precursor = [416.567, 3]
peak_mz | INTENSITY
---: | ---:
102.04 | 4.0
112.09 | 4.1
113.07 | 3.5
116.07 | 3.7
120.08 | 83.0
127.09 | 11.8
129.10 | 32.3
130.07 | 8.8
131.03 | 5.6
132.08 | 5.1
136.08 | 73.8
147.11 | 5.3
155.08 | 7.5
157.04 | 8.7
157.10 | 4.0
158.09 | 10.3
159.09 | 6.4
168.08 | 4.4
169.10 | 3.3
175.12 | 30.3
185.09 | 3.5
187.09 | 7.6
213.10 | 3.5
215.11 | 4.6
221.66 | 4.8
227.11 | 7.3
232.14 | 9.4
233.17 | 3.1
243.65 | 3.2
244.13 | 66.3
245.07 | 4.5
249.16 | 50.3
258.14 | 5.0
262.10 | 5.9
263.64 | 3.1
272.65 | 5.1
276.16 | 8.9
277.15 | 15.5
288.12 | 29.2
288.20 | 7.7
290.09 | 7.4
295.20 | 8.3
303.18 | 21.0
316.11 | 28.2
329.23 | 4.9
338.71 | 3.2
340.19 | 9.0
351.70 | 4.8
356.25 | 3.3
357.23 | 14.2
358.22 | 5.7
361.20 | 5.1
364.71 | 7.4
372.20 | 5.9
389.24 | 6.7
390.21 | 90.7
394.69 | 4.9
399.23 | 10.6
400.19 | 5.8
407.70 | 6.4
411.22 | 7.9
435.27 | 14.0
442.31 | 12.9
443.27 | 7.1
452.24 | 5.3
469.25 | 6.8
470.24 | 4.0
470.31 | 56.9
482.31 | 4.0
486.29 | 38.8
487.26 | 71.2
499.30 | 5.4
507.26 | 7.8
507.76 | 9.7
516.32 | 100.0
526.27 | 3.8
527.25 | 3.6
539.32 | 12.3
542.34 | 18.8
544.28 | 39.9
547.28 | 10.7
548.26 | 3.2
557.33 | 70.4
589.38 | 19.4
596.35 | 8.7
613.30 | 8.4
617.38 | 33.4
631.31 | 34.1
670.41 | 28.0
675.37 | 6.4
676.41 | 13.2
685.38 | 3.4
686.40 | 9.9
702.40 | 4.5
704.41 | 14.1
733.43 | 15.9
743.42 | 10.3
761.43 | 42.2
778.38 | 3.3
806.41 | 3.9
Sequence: SRILFSGPSAGR, 50%; else SRLLFSGPSAGR, 50%
I/L variants: identical fragment masses.
Annotation (first sequence):
| m/z | ion |
|---|---|
| 175.12 | y1 |
| 232.14 | y2 |
| 303.18 | y3 |
| 390.21 | y4 |
| 487.26 | y5 |
| 244.13 | y5^2+ |
| 544.28 | y6 |
| 272.65 | y6^2+ |
| 631.31 | y7 |
| 778.38 | y8 |
| 357.23 | b3 |
| 470.31 | b4 |
| 617.38 | b5 |
| 704.41 | b6 |
| 761.43 | b7 |
| 158.09 | y1-17 |
| 215.11 | y2-17 |
| 372.20 | y4-18 |
| 469.25 | y5-18 |
| 470.24 | y5-17 |
| 526.27 | y6-18 |
| 263.64 | y6-18^2+ |
| 613.30 | y7-18 |
| 227.11 | b2-17 |
| 686.40 | b6-18 |
| 743.42 | b7-18 |
| 329.23 | a3 |
| 442.31 | a4 |
| 589.38 | a5 |
| 676.41 | a6 |
| 733.43 | a7 |
| 127.09 | int. GP-28 |
| 155.08 | int. GP |
| 157.10 | int. PS-28 |
| 185.09 | int. PS |
| 112.09 | imm(R-17) |
| 120.08 | imm(F) |

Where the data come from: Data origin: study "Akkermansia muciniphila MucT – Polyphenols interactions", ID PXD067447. This sample is of Akkermansia muciniphila ATCC BAA-835 origin. The sample: strain: MucT (ATCC BAA-835); material: cells; medium: basal medium; treatment: vehicle control; time: 21 h. enzyme=trypsin. Mass spectrometer Orbitrap Exploris 480, fragmentation HCD.